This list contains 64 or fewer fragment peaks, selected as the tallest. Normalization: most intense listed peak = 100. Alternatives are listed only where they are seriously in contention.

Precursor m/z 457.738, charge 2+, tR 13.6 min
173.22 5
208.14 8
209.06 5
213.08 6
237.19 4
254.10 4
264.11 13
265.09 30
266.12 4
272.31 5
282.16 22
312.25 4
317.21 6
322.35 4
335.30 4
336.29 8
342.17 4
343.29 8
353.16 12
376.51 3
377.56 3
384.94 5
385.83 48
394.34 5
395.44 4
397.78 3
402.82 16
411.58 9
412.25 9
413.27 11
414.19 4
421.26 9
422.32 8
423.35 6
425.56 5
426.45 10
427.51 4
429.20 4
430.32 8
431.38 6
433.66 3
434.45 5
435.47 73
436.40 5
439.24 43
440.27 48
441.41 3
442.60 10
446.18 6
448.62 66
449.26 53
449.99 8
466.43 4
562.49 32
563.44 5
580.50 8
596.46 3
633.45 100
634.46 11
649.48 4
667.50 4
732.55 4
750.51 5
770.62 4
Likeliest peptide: (+57.02)-SHALNSTK (prob. 85%)
Modified residues: carbamidomethylation on the N-terminus
Formula: C37H63N13O14
Calculated mass: 913.4617 Da
Matched intensity: 47%
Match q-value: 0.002
Protein match: Large ribosomal subunit protein bL28 (rpmB, A6QGC4)
Position in protein: 19-26
Protein's organism: Staphylococcus aureus
Order taken from the database: N5-S6, T7-K8
Peak assignments:
| m/z | ion |
|---|---|
| 254.10 | a2+ |
| 264.11 | b2-H2O+ |
| 265.09 | b2-NH3+ |
| 282.16 | b2+ |
| 353.16 | b3+ |
| 385.83 | y7++ |
| 448.62 | prec-H2O++ |
| 449.26 | y4+ |
| 466.43 | b4+ |
| 562.49 | y5+ |
| 633.45 | y6+ |
| 634.46 | y6+ 13C |
| 667.50 | b6+ |

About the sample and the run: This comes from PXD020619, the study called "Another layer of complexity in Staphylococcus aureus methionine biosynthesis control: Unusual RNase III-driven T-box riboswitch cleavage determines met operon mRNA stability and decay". The sample comes from Staphylococcus aureus subsp. aureus str. Newman. Proteins were digested with trypsin. Fragmented by CID. MS2 resolution: low (0.5 m/z tolerance).